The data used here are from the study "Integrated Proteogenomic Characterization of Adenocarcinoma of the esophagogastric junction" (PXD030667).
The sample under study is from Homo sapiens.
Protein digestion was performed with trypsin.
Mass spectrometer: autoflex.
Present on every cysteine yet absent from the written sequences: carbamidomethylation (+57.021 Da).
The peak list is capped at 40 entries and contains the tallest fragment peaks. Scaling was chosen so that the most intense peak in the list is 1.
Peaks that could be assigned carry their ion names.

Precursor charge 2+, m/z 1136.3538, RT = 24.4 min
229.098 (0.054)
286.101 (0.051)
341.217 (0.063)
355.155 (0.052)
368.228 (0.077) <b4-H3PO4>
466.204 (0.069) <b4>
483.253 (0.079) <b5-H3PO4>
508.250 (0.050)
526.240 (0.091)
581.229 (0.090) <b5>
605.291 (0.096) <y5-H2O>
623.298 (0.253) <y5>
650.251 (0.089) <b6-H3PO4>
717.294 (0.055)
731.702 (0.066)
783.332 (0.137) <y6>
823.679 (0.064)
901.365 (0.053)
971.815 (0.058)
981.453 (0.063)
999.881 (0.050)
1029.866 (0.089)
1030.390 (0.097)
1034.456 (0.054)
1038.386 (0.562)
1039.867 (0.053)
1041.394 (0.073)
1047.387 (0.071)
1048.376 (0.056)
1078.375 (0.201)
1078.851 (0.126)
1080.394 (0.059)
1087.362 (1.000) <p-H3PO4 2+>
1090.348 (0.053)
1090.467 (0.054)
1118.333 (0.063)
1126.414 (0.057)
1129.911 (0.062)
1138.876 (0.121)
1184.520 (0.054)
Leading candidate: KGS[+79.9663]LDS[+79.9663]DNDDS[+79.9663]DCPYSEK [likely, 75%]; or other [long shot, 25%]
Neutral mass: 2270.693 Da